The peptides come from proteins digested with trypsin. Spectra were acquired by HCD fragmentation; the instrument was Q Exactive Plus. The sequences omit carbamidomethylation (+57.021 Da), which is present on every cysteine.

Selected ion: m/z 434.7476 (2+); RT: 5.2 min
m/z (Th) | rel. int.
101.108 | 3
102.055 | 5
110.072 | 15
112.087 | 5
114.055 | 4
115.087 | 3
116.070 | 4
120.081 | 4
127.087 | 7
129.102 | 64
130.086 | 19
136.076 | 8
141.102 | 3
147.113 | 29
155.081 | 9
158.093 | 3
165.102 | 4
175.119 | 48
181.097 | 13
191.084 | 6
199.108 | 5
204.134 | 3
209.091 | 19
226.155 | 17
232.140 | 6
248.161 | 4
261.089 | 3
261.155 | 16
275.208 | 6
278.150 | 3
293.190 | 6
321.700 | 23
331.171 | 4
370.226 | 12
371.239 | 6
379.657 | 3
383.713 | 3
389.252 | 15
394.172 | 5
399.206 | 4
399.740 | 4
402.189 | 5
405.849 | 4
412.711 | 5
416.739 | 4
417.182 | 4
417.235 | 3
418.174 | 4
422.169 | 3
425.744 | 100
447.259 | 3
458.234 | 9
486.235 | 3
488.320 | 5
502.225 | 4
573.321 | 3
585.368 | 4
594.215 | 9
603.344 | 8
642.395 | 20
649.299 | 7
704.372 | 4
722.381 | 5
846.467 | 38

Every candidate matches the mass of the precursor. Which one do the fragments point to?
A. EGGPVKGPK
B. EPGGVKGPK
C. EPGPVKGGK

The answer is C, EPGPVKGGK.

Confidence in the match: 0.99
Annotation: {"101.11": "K immonium", "102.06": "a1", "127.09": "PG-CO internal", "129.10": "y1-H2O", "130.09": "y1-NH3", "147.11": "y1", "155.08": "PG internal", "199.11": "a2", "204.13": "y2", "209.09": "b2-H2O", "261.16": "y3", "293.19": "y6(2+)", "321.70": "y7(2+)", "370.23": "y8(2+)", "371.24": "y4-H2O", "389.25": "y4", "425.74": "precursor-H2O(2+)", "488.32": "y5", "585.37": "y6", "642.40": "y7", "704.37": "b8-H2O", "722.38": "b8"}